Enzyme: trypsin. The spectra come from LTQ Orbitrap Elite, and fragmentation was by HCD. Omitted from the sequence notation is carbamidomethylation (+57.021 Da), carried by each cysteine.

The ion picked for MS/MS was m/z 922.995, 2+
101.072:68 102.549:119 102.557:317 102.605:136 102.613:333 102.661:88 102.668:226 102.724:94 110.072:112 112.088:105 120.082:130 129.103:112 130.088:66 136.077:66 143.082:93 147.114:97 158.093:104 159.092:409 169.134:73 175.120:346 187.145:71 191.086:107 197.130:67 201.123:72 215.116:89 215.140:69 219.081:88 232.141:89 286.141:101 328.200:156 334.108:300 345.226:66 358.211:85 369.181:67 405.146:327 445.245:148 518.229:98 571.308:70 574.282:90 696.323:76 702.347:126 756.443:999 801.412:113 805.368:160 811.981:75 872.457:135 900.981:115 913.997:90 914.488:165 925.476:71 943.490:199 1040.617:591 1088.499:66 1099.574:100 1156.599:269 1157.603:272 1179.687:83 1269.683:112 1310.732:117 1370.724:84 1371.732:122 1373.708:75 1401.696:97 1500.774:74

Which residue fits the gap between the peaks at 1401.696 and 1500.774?
Gap 99.078: valine (V), residue mass 99.068.

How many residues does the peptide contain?
17 residues in total.

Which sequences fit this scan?
SMDAIMRPGELTVVLGR
Certainty: near certain, 99%

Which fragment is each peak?
R-17 immonium: 112.088
y1-17: 158.093
y1: 175.120
int LT-28: 187.145
a2: 191.086
int LT-18: 197.130
int TV: 201.123
y2-17: 215.116
int LT: 215.140
b2: 219.081
y2: 232.141
y3-17: 328.200
b3: 334.108
y3: 345.226
b4: 405.146
b5: 518.229
y14^2: 756.443
b7: 805.368
p-18^2: 913.997
p-17^2: 914.488
y10: 1040.617
b10: 1088.499
y11-17: 1179.687
y12-17: 1310.732
b13: 1401.696
b14: 1500.774

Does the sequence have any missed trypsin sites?
Missed sites: 0.

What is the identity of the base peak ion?
Ion: y14^2. m/z: 756.443. Corresponds to the last 14 residues (AIMRPGELTVVLGR), charge 2+.

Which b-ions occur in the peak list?
b2, b3, b4, b5, b7, b10, b13 and b14.